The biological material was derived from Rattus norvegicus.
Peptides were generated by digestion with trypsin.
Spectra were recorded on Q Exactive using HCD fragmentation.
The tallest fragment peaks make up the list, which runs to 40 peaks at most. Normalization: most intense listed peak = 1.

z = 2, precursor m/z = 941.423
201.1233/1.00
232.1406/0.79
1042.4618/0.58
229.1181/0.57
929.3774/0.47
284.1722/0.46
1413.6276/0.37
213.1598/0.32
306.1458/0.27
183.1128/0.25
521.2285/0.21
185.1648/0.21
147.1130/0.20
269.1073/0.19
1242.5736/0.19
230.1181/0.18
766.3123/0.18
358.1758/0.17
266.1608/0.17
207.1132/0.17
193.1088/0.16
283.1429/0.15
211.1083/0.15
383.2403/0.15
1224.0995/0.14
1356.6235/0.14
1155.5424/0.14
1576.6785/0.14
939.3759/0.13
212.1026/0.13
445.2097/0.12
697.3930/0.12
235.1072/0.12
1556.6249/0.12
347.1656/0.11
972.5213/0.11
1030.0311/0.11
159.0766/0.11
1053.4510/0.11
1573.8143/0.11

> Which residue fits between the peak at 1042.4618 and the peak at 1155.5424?
Gap: 113.0806 | Match: leucine or isoleucine (L/I) | Residue mass: 113.0841

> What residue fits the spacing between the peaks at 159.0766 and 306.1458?
A gap of 147.0692 fits phenylalanine (F), residue mass 147.0684.

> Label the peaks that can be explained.
232.1406	y2 +GR
347.1656	y3 +D
521.2285	y5 +SS
766.3123	y7 +NM
929.3774	y8 +Y
1042.4618	y9 +I
1155.5424	y10 +I
1242.5736	y11 +S
1356.6235	y12 +N
1413.6276	y13 +G
1576.6785	y14 +Y
159.0766	b2 +SA
306.1458	b3 +F

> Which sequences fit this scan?
SAFYGNSIIYNMSSDGR [99%]

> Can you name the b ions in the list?
b2 and b3.

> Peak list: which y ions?
y2, y3, y5, y7, y8, y9, y10, y11, y12, y13 and y14.